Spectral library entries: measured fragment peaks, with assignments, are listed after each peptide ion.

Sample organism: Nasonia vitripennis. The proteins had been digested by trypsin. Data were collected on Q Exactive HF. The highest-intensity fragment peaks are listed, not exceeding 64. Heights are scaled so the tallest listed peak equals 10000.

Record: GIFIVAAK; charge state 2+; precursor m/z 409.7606
peak 69.070 216,
peak 70.066 6440,
peak 72.081 1749 = imm V,
peak 75.056 783,
peak 84.045 237,
peak 84.081 1027 = imm K-17,
peak 86.097 6118 = imm L/I,
peak 87.055 244,
peak 88.040 591,
peak 101.071 241,
peak 104.053 223,
peak 110.071 313,
peak 112.087 182,
peak 120.081 5337 = imm F,
peak 127.050 341,
peak 129.102 1508 = y1-18,
peak 130.086 461 = y1-17,
peak 136.075 1453,
peak 141.102 217,
peak 143.118 10000 = a2,
peak 147.112 1136 = y1,
peak 155.117 343,
peak 157.097 1285,
peak 157.133 208,
peak 158.091 188,
peak 167.081 830,
peak 171.112 1918 = b2,
peak 175.119 1207,
peak 183.112 596,
peak 185.092 1482,
peak 185.164 367 = internal-IV-28,
peak 200.139 3682 = y2-18,
peak 213.159 293 = internal-IV,
peak 218.149 1049 = y2,
peak 228.134 915,
peak 233.164 2001 = internal-IF-28,
peak 242.148 117 = internal-VAA,
peak 257.161 198,
peak 260.196 256,
peak 261.159 1104 = internal-IF,
peak 266.149 480,
peak 268.165 110,
peak 271.176 233 = y3-18,
peak 274.188 179,
peak 288.203 118,
peak 289.186 1613 = y3,
peak 302.456 157,
peak 318.182 514 = b3,
peak 324.709 205 = y6^2,
peak 327.203 216,
peak 355.234 118 = internal-IVAA,
peak 360.228 588 = internal-FIV,
peak 388.254 2737 = y4,
peak 392.720 331,
peak 403.231 213,
peak 421.257 277,
peak 431.266 474 = b4,
peak 492.291 1454,
peak 501.338 1132 = y5,
peak 536.318 1520,
peak 591.361 1829,
peak 635.387 874,
peak 648.408 1666 = y6,
peak 722.418 769
Est. probability: 0.99

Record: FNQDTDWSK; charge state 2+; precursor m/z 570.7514
peak 84.045 1033 = imm Q-17,
peak 84.081 3949 = imm K-17,
peak 86.097 7268,
peak 87.056 596 = imm N,
peak 101.071 1244 = imm Q,
peak 102.055 1265,
peak 110.071 2368,
peak 120.081 10000 = imm F,
peak 129.102 5846 = y1-18,
peak 130.065 827,
peak 130.086 1485 = y1-17,
peak 132.080 535,
peak 136.076 2218,
peak 143.118 1079,
peak 147.113 3067 = y1,
peak 159.091 3115 = imm W,
peak 170.060 644,
peak 175.119 1557,
peak 186.127 634,
peak 187.108 620,
peak 199.108 1165,
peak 199.180 4471,
peak 217.098 1251,
peak 225.099 797,
peak 227.102 1909,
peak 227.175 1216,
peak 234.122 530 = a2,
peak 234.145 1451 = y2,
peak 241.134 1220,
peak 244.166 591,
peak 245.093 1202 = b2-17,
peak 258.161 2357,
peak 262.118 1551 = b2,
peak 284.170 689,
peak 305.161 710,
peak 356.145 1133,
peak 413.168 731,
peak 420.223 1258 = y3,
peak 479.695 614,
peak 484.237 655,
peak 494.923 540,
peak 512.235 599,
peak 516.236 547,
peak 535.249 676 = y4,
peak 553.285 786,
peak 561.268 500,
peak 561.752 544,
peak 583.272 478,
peak 585.371 959,
peak 599.320 515,
peak 628.337 530,
peak 636.298 1394 = y5,
peak 640.379 1038,
peak 699.419 576,
peak 738.354 626,
peak 741.385 1186,
peak 751.323 1393 = y6,
peak 768.440 549,
peak 853.383 1663,
peak 862.362 1288 = y7-17,
peak 879.380 954 = y7,
peak 899.490 490,
peak 970.534 719,
peak 993.423 588 = y8
Est. probability: 0.99

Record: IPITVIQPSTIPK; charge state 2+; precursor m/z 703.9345
peak 101.071 1390 = imm Q,
peak 110.071 1406,
peak 120.081 4590,
peak 129.102 6528 = y1-18,
peak 130.086 1000 = y1-17,
peak 133.043 842,
peak 136.076 6714,
peak 147.113 2859 = y1,
peak 157.133 2020,
peak 159.112 847,
peak 175.119 1965,
peak 183.149 8638 = a2,
peak 185.128 1554,
peak 185.165 1697 = internal-VI-28,
peak 187.144 4380 = internal-IT-28,
peak 197.128 1124 = internal-IT-18,
peak 199.180 1138,
peak 201.123 1075 = internal-TV,
peak 211.144 8516 = b2,
peak 213.160 837 = internal-VI,
peak 215.139 2751 = internal-IT,
peak 226.154 1710 = y2-18,
peak 230.113 1290,
peak 233.165 1033,
peak 234.146 905,
peak 242.150 1096 = internal-IQ,
peak 244.165 10000 = y2,
peak 249.159 816,
peak 294.181 1719 = internal-PIT-18,
peak 299.137 1359,
peak 312.191 2737 = internal-PIT,
peak 314.170 916,
peak 324.227 1097 = b3,
peak 393.249 1543,
peak 399.223 939 = internal-PSTI,
peak 407.266 1230 = b4-18,
peak 411.260 2542 = internal-PITV,
peak 425.274 1565 = b4,
peak 496.349 967 = a5,
peak 506.335 1385 = b5-18,
peak 524.345 2512 = b5,
peak 543.315 1885,
peak 587.383 791,
peak 637.428 801 = b6,
peak 640.373 891,
peak 642.384 4446 = y6,
peak 647.396 2125 = y12^2,
peak 652.403 1383 = internal-PITVIQ,
peak 753.417 1621 = y7-17,
peak 765.490 1345 = b7,
peak 770.440 1908 = y7,
peak 788.442 1144,
peak 822.481 906,
peak 867.496 1301,
peak 878.474 1366,
peak 883.526 4341 = y8,
peak 915.531 974,
peak 926.502 891,
peak 982.591 2367 = y9,
peak 1030.564 1154,
peak 1032.602 788 = b10-18,
peak 1083.639 6553 = y10,
peak 1193.621 1885,
peak 1196.730 2046 = y11
Est. probability: 0.99

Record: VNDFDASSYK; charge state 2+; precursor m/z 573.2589
peak 84.045 1404,
peak 84.081 4717 = imm K-17,
peak 86.097 8115,
peak 87.056 1035 = imm N,
peak 88.040 1855 = imm D,
peak 101.071 1526,
peak 102.055 1458,
peak 104.053 692,
peak 110.071 2474,
peak 120.081 3232 = imm F,
peak 127.087 701,
peak 129.102 10000 = y1-18,
peak 130.086 1367 = y1-17,
peak 133.043 647,
peak 136.075 4810 = imm Y,
peak 147.112 3147 = y1,
peak 169.097 2415,
peak 173.128 924,
peak 175.119 2018,
peak 178.049 1434,
peak 184.071 845,
peak 185.164 2654,
peak 186.124 1434 = a2,
peak 197.092 2308 = b2-17,
peak 201.123 885,
peak 202.081 1025,
peak 204.134 988,
peak 212.103 2002,
peak 213.160 1046,
peak 214.118 3992 = b2,
peak 223.107 1476,
peak 226.118 836,
peak 230.077 2573,
peak 233.164 684,
peak 244.165 839,
peak 253.093 1595,
peak 310.176 1398 = y2,
peak 312.118 739 = b3-17,
peak 329.145 2188 = b3,
peak 339.202 654,
peak 375.167 987,
peak 393.223 667,
peak 397.208 1573 = y3,
peak 413.181 651,
peak 431.193 2048,
peak 439.172 1074,
peak 484.240 2083 = y4,
peak 514.272 1005,
peak 523.297 793,
peak 526.200 858,
peak 555.276 3582 = y5,
peak 641.398 1660,
peak 670.302 5322 = y6,
peak 676.410 896,
peak 690.373 1505,
peak 734.361 882,
peak 738.278 1294,
peak 786.378 1526,
peak 817.371 3469 = y7,
peak 897.417 1074,
peak 915.432 760,
peak 932.383 5215,
peak 1029.419 1158 = y9-17,
peak 1046.434 3079 = y9
Est. probability: 0.99

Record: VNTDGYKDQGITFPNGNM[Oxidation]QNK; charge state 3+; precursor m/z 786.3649
peak 171.113 415 = internal-GI,
peak 175.119 1060,
peak 197.092 513 = b2-17,
peak 214.118 1793 = b2,
peak 216.098 447 = internal-NT,
peak 221.128 752,
peak 244.093 599 = internal-DQ,
peak 261.156 446 = y2,
peak 288.204 428,
peak 387.271 900,
peak 427.712 525 = y8-64^2,
peak 451.195 703 = y8-17^2,
peak 459.707 4484 = y8^2,
peak 533.241 1294 = y9^2,
peak 542.294 490,
peak 582.289 643,
peak 582.782 459,
peak 628.803 414,
peak 629.296 456,
peak 636.336 809,
peak 637.809 636 = b12-18^2,
peak 643.326 694,
peak 646.813 630 = b12^2,
peak 650.284 753 = b6,
peak 707.311 1420 = y6,
peak 743.443 546,
peak 755.427 2200,
peak 757.364 473 = y7-64,
peak 762.372 552,
peak 777.400 464,
peak 778.375 551 = b7,
peak 780.667 410,
peak 821.352 1497 = y7,
peak 822.367 561,
peak 837.386 473,
peak 854.410 3589 = b16^2,
peak 871.920 417,
peak 901.377 1286 = y8-17,
peak 902.397 646,
peak 918.407 10000 = y8,
peak 967.875 518,
peak 978.458 488,
peak 979.961 610,
peak 1001.478 593 = y9-64,
peak 1022.480 590,
peak 1037.541 1649,
peak 1043.586 551,
peak 1049.419 515,
peak 1059.508 635,
peak 1061.466 798 = b10-17,
peak 1062.492 447,
peak 1065.478 1683 = y9,
peak 1072.505 489 = y19^2,
peak 1072.984 713,
peak 1078.486 1476 = b10,
peak 1094.527 559,
peak 1102.534 612 = y10-64,
peak 1155.699 437,
peak 1160.512 826,
peak 1166.522 1784 = y10,
peak 1191.572 733 = b11,
peak 1274.597 991 = b12-18,
peak 1292.610 557 = b12,
peak 1439.694 410 = b13
Est. probability: 0.99